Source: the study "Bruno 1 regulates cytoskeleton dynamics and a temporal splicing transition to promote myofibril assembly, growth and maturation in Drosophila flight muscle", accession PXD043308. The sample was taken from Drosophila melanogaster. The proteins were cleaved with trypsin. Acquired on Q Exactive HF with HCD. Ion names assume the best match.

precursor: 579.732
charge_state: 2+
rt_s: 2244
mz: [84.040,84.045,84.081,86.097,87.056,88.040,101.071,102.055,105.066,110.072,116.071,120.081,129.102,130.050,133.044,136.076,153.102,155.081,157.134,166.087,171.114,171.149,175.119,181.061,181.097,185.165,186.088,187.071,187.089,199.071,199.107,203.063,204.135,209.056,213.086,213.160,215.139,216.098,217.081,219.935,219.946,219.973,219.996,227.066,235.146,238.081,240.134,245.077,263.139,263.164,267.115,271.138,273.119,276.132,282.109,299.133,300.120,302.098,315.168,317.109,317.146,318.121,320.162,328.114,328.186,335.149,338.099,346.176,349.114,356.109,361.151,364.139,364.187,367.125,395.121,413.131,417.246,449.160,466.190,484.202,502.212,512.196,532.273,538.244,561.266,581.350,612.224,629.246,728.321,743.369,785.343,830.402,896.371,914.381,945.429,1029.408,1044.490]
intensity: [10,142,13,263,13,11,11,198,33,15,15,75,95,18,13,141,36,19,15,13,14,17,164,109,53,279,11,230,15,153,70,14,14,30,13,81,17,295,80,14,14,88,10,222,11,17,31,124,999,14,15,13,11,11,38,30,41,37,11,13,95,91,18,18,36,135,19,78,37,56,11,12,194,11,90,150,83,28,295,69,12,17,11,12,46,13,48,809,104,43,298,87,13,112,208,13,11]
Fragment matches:
* 629.25 = y4
* 785.34 = y6
* 466.19 = y3
* 227.07 = b2-H2O
* 102.06 = a1
* 175.12 = y1
* 413.13 = b4-H2O
* 84.05 = immonium E-H2O
* 136.08 = immonium Y
* 335.15 = y2
* 245.08 = b2
* 914.38 = y7
* 728.32 = y5
* 318.12 = y2-NH3
* 217.08 = a2
* 356.11 = b3-H2O
* 612.22 = y4-NH3
* 302.10 = internal-DEG
* 449.16 = y3-NH3
* 320.16 = internal-GVY
* 512.20 = b5-H2O
* 133.04 = immonium C(cam)
* 1029.41 = y8
* 896.37 = y7-H2O
* 88.04 = immonium D
Candidates:
#1 EDEGVYMC(+57.02)R [99%]
Modified residues: carbamidomethylation on C8; Source protein: Titin (sls, Q9I7U4); Organism: Drosophila melanogaster; Order not shown by the fragments: none
Apparently also in the isolation window: LVDSNPDIER, 2+, precursor 579.29. Ions: b2 213.16, b3 328.19, y3 417.25, y4 532.27, y6 743.37, y7 830.40, y8 945.43, y9 1044.49